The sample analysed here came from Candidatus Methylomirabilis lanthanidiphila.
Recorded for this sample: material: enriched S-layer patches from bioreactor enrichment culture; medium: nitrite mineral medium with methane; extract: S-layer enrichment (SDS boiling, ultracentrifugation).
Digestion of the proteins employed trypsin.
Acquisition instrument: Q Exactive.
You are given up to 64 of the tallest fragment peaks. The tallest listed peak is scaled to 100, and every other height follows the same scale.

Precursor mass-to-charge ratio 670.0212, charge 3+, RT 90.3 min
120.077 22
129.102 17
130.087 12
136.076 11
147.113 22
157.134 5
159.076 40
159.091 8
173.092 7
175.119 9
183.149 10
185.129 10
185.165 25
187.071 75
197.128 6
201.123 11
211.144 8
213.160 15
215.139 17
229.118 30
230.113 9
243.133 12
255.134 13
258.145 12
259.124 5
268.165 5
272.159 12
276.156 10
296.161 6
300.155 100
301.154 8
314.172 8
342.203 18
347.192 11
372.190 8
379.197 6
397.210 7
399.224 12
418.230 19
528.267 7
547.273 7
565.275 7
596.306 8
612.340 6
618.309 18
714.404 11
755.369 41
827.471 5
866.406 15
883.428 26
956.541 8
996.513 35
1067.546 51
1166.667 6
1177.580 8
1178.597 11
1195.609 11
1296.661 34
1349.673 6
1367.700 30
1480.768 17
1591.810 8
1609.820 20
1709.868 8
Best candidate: DALVELATQALQHAEAAEK (prob. 99%)
Modifications: none | Molecular formula: C86H142N24O31 | Calculated mass: 2007.0273 Da | Precursor mass error: +7.2 ppm | Bond coverage: 17 of 18 | Protein: Metal-binding protein SmbP (smbP_1, A0A564ZH18) | Position in protein: 50-68 | Organism: Candidatus Methylomirabilis | Observed mass: 2007.042 Da | Order taken from the database: D1-A2
Assignments:
y1: 147.11
y2: 276.16
y3: 347.19
y4: 418.23
y5: 547.27
y6: 618.31
y7: 755.37
y8: 883.43
y9: 996.51
y10: 1067.55
y11: 1195.61
y12: 1296.66
y13: 1367.70
y14: 1480.77
y15: 1609.82
b2: 187.07
b3: 300.16
b4: 399.22
b5: 528.27
y1-H2O: 129.10
y1-NH3: 130.09
y2-H2O: 258.15
y8-NH3: 866.41
y13-H2O: 1349.67
y15-H2O: 1591.81
a2: 159.08
a3: 272.16
internal AL-CO: 157.13
internal AT: 173.09
internal AL: 185.13
internal LV-CO: 185.17
internal VE-CO: 201.12
internal LV: 213.16
internal EL-CO: 215.14
internal VE: 229.12
internal TQ: 230.11
internal EL: 243.13
internal ELA-H2O: 296.16
internal ELA: 314.17
internal LVE: 342.20
internal ATQA: 372.19